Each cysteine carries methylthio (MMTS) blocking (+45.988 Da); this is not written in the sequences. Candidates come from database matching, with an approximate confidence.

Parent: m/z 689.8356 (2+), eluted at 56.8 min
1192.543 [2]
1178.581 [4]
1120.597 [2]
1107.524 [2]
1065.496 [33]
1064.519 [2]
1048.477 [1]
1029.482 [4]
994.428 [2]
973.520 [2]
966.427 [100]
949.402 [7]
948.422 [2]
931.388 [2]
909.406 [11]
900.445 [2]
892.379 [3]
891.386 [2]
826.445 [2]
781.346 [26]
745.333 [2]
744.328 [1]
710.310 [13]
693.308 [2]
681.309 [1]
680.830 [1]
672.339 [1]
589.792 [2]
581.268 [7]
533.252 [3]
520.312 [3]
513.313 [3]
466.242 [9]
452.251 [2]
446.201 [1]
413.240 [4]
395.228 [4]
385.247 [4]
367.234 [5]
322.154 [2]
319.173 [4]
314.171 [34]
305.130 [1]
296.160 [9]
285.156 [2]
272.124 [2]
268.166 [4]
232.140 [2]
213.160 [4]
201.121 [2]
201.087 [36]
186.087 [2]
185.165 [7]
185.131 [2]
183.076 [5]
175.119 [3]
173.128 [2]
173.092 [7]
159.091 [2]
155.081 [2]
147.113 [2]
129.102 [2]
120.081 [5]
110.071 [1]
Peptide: EALVGQAEDFSGR (99%)
Chemical formula: C58H91N17O22 | Monoisotopic mass: 1377.6525 Da | Precursor error: +3.0 ppm | Matched intensity: 85% | Observed mass: 1377.657 Da | Residues the ladder does not order: E1-A2
Labelled peaks: 966.427 = y9, 201.087 = b2, 314.171 = b3, 1065.496 = y10, 781.346 = y7, 710.310 = y6, 909.406 = y8, 296.160 = b3-H2O, 466.242 = y4, 581.268 = y5, 185.165 = int(LV-CO), 949.402 = y9-NH3, 173.092 = a2, 183.076 = b2-H2O, 120.081 = Imm-F, 213.160 = int(LV), 1178.581 = y11, 385.247 = a4, 413.240 = b4, 395.228 = b4-H2O, 319.173 = y3, 892.379 = y8-NH3, 533.252 = y10(2+), 175.119 = y1, 186.087 = int(GQ), 285.156 = int(VGQ), 232.140 = y2, 452.251 = b5-H2O, 948.422 = y9-H2O, 589.792 = y11(2+), 680.830 = prec-H2O(2+), 446.201 = y8-H2O(2+), 1048.477 = y10-NH3

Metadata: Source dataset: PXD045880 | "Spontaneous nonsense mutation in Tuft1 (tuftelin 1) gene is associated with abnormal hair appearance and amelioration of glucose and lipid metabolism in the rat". Origin (species): Rattus norvegicus. The study asks how a spontaneous nonsense mutation in the Tuft1 gene, found in the BXH6 recombinant inbred rat strain, affects glucose and lipid metabolism. Liver proteomes of four wild-type and four Tuft1 mutant BXH6 rats were compared by label-free DDA proteomics. Sample conditions: strain: BXH6 recombinant inbred; material: liver; genotype: Tuft1 nonsense mutant. enzyme=trypsin. Setup: Orbitrap Exploris 480, HCD.